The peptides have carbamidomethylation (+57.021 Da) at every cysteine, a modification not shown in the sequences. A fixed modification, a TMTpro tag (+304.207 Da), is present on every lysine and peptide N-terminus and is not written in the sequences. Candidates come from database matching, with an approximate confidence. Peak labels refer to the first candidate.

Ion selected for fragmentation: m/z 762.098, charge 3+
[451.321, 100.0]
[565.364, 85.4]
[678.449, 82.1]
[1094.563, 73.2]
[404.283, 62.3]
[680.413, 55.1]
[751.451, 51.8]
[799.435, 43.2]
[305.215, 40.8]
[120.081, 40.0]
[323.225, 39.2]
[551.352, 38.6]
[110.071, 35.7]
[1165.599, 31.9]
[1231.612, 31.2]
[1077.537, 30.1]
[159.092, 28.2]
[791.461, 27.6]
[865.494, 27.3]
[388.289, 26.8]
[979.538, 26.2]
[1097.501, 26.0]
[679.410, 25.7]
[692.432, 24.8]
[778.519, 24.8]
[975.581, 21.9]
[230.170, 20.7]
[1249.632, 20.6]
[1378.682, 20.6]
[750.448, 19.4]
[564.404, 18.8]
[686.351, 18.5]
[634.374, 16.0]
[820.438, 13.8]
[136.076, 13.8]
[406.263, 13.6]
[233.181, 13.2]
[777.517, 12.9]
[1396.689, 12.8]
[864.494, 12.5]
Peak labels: y1 +K 451.321 | y2 +N 565.364 | y3 +L 678.449 | y4 +V 777.517 | b1 +V 404.283 | b2 +F 551.352 | b3 +Q 679.410 | b4 +A 750.448 | b5 +N 864.494 | Imm-F 120.081 | intact tag 305.215
Best candidate: VFQANNDATELVLNK (very strong, 99%)
Mods: only the fixed ones
Explained intensity: 39%
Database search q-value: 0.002
Protein match: Neuropilin-2 (Nrp2, O35276)
Location: 383-397
Taxon: Rattus norvegicus

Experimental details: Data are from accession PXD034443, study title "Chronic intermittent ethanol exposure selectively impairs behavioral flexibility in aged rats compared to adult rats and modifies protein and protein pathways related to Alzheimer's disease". The origin of the sample is Rattus norvegicus. Recorded for this sample: material: hippocampus; time: aged (70 weeks old at start); tmt mix: ethanol gavage and water gavage rats; fraction: 6. The peptides come from proteins digested with trypsin. For these measurements the instrument was Q Exactive HF.